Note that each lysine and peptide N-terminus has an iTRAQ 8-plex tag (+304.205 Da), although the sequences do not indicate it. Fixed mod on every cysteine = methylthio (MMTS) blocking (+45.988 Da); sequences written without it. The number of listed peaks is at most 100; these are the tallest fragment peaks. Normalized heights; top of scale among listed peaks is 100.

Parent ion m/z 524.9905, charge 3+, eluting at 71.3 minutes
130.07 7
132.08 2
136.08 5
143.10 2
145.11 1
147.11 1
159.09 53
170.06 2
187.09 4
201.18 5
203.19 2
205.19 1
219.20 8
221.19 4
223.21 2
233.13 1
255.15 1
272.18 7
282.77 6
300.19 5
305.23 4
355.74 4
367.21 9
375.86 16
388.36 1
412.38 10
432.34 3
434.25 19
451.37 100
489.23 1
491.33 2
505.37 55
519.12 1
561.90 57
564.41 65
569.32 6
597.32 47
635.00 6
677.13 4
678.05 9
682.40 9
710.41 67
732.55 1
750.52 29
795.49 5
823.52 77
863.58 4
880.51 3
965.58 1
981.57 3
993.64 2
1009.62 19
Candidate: EYLLWLK - 0.98
Modifications: only the fixed ones
Calculated mass: 1571.9537 Da
Error: -2.5 ppm
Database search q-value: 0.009
Labelled peaks:
| m/z | ion |
|---|---|
| 451.37 | y(1) |
| 823.52 | b(4) |
| 710.41 | b(3) |
| 564.41 | y(2) |
| 561.90 | b(6)²⁺ |
| 505.37 | b(5)²⁺ |
| 159.09 | immonium W |
| 597.32 | b(2) |
| 750.52 | y(3) |
| 1009.62 | b(5) |
| 434.25 | b(1) |
| 375.86 | y(3)²⁺ |
| 412.38 | b(4)²⁺ |
| 682.40 | a(3) |
| 282.77 | y(2)²⁺ |
| 569.32 | a(2) |
| 136.08 | immonium Y |
| 863.58 | y(4) |
| 432.34 | y(4)²⁺ |

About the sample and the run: Derived from Vitis vinifera. Recorded for this sample: strain: 41B embryogenic cell line; material: nuclei of embryogenic suspension cells; medium: half-strength MS medium with glycerol, maltose and naphthoxyacetic acid; extract: NaCl fraction (nucleosolic proteins); itraq mix: wild type (4 channels) and VvMSA-RNAi (4 channels). Digestion was done with trypsin. MS instrument: LTQ Orbitrap Velos. Expect fragment mass errors of up to 0.5 m/z.